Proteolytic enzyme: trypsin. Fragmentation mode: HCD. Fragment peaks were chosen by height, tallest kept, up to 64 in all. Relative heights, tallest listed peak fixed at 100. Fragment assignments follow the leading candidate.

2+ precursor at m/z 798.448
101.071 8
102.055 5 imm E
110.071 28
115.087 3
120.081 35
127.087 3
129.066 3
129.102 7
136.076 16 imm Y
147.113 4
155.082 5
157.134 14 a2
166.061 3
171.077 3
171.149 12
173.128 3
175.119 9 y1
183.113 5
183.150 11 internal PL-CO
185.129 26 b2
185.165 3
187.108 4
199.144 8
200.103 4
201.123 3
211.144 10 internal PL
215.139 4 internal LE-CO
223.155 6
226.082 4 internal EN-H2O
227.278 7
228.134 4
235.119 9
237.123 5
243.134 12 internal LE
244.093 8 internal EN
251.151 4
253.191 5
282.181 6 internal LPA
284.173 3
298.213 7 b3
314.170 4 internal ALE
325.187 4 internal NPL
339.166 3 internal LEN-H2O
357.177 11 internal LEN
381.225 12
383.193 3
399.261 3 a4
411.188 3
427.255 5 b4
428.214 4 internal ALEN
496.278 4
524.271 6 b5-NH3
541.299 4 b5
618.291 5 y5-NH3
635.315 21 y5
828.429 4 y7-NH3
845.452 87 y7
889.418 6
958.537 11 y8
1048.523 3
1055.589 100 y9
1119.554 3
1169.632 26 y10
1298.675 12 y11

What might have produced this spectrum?
  LALENPLPLPAYER 0.99

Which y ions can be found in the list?
y1, y5, y7, y8, y9, y10 and y11.